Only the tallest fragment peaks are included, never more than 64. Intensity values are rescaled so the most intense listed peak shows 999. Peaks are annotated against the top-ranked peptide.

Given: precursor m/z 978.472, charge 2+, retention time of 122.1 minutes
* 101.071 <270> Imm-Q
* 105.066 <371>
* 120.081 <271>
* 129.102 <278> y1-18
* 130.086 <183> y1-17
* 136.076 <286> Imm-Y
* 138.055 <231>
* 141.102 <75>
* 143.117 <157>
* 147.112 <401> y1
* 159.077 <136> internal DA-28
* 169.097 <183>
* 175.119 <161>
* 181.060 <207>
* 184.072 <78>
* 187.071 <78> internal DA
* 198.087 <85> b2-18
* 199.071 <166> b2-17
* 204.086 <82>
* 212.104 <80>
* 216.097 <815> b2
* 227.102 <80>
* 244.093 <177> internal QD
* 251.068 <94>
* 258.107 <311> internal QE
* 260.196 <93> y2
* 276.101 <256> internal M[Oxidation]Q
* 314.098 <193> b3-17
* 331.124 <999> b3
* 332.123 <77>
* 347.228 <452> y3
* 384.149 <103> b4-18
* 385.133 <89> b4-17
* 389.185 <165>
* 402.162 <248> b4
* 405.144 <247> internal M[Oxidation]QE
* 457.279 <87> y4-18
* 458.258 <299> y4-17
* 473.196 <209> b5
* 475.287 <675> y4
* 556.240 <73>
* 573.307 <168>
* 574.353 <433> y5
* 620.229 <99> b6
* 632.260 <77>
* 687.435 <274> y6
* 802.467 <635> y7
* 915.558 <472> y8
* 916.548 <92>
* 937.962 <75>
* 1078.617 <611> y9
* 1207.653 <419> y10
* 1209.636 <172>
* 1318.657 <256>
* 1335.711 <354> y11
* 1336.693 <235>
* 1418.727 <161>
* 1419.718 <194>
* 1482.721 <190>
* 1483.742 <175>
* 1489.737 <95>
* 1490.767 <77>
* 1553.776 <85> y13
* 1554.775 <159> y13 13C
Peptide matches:
- SQDAAM[Oxidation]QEYIDLVQSLK via the M+1 peak	0.65
- SQDAAM[Oxidation]Q[Deamidated]EYIDLVQSLK	0.25
Either deamidation, or the instrument picked a heavier isotope.
Source protein: ACB domain-containing protein (D9Q98_006846, A0A9D4YU83) | Residues: 67-83 | Neutral mass: 1954.929 Da (M+1 peak)

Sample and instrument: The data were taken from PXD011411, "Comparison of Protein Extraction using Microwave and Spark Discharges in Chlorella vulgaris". Biological source: Chlorella vulgaris. Sample details: material: whole cells; treatment: spark discharge; extract: pellet; time: directly processed. The digestion used trypsin. Mass spectrometer Q Exactive, fragmentation HCD.